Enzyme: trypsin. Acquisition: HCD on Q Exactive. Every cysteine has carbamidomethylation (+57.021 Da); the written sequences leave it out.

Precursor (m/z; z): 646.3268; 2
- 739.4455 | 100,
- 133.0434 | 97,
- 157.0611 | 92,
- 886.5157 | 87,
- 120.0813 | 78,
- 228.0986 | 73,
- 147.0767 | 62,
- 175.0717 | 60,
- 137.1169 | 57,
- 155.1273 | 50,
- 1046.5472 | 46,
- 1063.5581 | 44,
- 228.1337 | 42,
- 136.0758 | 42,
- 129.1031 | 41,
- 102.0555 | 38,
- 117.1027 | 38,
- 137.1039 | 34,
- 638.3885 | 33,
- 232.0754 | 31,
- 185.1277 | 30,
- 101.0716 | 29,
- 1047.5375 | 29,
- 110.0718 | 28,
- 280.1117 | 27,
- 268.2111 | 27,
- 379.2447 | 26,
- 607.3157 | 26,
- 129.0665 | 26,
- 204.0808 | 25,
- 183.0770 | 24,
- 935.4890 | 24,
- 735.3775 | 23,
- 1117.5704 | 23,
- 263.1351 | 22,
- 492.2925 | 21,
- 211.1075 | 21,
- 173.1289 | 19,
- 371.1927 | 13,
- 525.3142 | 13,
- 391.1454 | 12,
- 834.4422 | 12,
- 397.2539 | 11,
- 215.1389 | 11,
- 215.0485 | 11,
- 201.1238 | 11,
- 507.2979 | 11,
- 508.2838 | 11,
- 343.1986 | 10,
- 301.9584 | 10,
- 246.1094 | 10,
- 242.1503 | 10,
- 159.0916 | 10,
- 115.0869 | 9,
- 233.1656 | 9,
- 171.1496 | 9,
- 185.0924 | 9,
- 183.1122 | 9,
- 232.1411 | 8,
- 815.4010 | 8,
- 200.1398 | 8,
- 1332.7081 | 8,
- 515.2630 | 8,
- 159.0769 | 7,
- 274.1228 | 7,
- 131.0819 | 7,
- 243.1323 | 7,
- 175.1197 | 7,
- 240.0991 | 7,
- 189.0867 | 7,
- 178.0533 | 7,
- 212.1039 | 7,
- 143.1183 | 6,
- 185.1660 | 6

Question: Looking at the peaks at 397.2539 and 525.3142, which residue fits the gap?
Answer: With a residue mass of 128.0586, glutamine (Q) matches the gap of 128.0603.

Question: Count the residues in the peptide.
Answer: Residue count: 11.

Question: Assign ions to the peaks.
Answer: {"101.0716": "imm Q", "102.0555": "imm E", "120.0813": "imm F", "131.0819": "SA-CO internal", "133.0434": "imm C(cam)", "137.1169": "y1-H2O", "147.0767": "a2", "155.1273": "y1", "157.0611": "b2-H2O", "159.0769": "SA internal", "175.0717": "b2", "204.0808": "AC-CO internal", "215.1389": "TL internal", "228.0986": "b3-H2O", "232.0754": "AC internal", "242.1503": "LQ internal", "243.1323": "EL internal", "246.1094": "b3", "268.2111": "y2", "343.1986": "TLQ internal", "371.1927": "LQE internal", "379.2447": "y3-H2O", "397.2539": "y3", "507.2979": "y4-H2O", "508.2838": "y4-NH3", "515.2630": "y8-NH3++", "525.3142": "y4", "739.4455": "y6", "886.5157": "y7", "1046.5472": "y8", "1117.5704": "y9"}

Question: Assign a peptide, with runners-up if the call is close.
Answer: SSACFTLQELK[+8.0142]
Confidence: very high
Other candidates: none close

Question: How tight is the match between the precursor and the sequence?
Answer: Calc. m/z 646.3257, error +1.6 ppm.

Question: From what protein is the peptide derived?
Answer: Ran GTPase-activating protein 1 (RANGAP1, P46060, Homo sapiens), residues 138 to 148.